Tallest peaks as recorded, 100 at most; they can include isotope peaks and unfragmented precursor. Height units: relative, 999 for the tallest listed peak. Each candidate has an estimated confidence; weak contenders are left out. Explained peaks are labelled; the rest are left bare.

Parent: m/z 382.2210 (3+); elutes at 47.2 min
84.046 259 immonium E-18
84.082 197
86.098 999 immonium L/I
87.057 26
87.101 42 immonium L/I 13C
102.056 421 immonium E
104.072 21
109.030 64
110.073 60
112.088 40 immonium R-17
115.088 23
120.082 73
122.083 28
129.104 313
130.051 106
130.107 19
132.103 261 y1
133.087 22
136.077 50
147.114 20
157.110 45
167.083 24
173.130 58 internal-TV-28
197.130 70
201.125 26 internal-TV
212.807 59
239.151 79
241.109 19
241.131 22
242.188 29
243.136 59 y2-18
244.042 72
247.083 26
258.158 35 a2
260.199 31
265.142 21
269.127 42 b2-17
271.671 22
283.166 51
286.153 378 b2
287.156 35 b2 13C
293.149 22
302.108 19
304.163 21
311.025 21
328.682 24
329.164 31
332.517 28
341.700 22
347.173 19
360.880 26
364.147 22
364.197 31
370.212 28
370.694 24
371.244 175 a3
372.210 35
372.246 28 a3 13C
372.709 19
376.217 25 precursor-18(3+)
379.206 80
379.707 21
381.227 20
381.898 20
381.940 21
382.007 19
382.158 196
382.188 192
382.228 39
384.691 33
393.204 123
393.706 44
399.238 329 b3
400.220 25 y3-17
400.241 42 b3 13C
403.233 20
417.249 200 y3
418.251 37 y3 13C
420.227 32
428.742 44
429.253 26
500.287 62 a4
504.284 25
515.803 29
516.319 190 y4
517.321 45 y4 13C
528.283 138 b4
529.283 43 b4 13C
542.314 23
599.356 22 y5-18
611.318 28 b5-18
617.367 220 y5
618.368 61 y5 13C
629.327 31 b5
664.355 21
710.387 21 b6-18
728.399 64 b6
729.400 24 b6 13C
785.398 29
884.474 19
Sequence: RELETVREL, almost certain
Modified residues: none
Formula: C48H85N15O17
Monoisotopic mass: 1143.6248 Da
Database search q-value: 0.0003
Source protein: Talin-1 (TLN1, Q9Y490)
Location: 1368-1376
Residues the ladder does not order: R1-E2, R7-E8

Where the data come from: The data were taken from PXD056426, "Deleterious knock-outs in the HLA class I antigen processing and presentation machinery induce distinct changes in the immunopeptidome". This one is from Homo sapiens. Note that the peptides were measured with no protease digestion. MS2 spectra: HCD, acquired on Q Exactive HF.